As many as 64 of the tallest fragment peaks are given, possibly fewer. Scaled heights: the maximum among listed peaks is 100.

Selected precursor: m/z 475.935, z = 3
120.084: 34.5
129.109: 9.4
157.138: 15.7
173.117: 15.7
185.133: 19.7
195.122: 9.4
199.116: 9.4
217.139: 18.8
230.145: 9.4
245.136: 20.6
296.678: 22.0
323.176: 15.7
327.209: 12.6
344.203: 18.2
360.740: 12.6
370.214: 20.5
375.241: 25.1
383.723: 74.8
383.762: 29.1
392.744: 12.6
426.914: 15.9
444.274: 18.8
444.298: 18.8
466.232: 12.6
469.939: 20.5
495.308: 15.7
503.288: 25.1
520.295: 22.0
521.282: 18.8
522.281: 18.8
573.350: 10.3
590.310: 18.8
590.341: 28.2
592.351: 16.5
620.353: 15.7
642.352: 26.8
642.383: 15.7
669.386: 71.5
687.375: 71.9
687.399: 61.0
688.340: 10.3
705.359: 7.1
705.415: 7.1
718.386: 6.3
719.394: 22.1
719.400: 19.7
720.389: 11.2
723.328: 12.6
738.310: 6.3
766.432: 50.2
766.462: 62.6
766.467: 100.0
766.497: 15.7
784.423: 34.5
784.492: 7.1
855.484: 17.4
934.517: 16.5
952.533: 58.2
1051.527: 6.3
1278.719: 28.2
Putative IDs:
1. FPTKPAPPSQTVR, 99%
Mods: none
Chemical formula: C65H104N18O18
Matched intensity: 49%
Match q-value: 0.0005
Measured neutral mass: 1424.783 Da
Order not fixed by the main ion series: T3-K4, T11-R13
Interpreted peaks:
383.723 y7-H2O^2
687.375 y6
669.386 y6-H2O
952.533 y9
766.432 y7-H2O
120.084 a1
784.423 y7
1278.719 y12
642.352 b6
375.241 y3
503.288 y4
245.136 b2
370.214 b7^2
469.939 prec-H2O^3
217.139 a2
590.310 y5
344.203 y6^2
855.484 y8
592.351 internal PTKPAP
934.517 y9-H2O
426.914 y12^3
327.209 internal PTK
1051.527 b10

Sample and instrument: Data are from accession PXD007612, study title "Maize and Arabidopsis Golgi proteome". The study covers Arabidopsis thaliana and Zea mays. The study compares the proteomes of ER and Golgi membranes isolated by flotation centrifugation from etiolated maize coleoptiles and young Arabidopsis leaves, focusing on cell wall synthesis enzymes. Maize Golgi membranes were further separated by free-flow electrophoresis into fractions to examine how the proteins are distributed across them. The protein sample was treated with trypsin for digestion. Which instrument? TripleTOF 5600.